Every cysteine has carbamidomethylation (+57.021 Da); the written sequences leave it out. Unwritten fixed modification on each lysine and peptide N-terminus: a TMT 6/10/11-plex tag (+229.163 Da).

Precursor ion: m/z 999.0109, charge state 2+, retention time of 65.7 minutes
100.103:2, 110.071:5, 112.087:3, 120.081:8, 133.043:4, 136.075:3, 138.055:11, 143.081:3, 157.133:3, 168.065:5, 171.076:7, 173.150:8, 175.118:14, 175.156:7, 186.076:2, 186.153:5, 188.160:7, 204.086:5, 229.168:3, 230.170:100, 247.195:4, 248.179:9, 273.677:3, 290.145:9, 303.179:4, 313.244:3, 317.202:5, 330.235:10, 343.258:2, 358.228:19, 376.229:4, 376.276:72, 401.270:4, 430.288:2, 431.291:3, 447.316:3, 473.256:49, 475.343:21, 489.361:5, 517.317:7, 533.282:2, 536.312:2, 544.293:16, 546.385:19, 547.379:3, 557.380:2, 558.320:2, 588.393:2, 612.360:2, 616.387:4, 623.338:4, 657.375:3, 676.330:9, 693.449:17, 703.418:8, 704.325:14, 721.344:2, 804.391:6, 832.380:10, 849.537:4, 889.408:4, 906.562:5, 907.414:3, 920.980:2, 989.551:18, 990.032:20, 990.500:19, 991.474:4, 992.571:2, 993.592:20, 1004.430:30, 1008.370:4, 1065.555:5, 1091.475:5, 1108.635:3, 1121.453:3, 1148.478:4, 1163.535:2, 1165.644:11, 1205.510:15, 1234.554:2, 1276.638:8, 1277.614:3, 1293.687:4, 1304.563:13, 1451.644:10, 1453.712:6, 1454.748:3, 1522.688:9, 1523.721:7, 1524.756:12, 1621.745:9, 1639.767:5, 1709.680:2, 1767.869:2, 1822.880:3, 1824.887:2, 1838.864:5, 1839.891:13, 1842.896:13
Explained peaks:
120.081	Imm-F
133.043	Imm-C(cam)
230.170	intact tag
330.235	a1
358.228	b1
376.276	y1
473.256	b2
475.343	y2
544.293	b3
546.385	y3
676.330	a4
693.449	y4
704.325	b4
804.391	a5
832.380	b5
849.537	y6
889.408	b6
906.562	y7
990.500	prec-NH3 2+
993.592	y8
1004.430	b7
1091.475	b8
1108.635	y9
1148.478	b9
1165.644	y10
1205.510	b10
1293.687	y11
1304.563	b11
1451.644	b12
1453.712	y12
1522.688	b13
1524.756	y13
1621.745	b14
1639.767	y14
Call: QDACQGDSGGVFAVK (99%)
PTMs: only the fixed ones
Cleavages seen: 14 of 14
Order not fixed by the main ion series: none

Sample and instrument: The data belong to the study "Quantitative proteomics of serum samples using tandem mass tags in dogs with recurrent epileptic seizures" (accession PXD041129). The sample was sourced from Canis lupus. The sample: material: serum. Peptides were produced with trypsin as the protease. These spectra were measured on Q Exactive.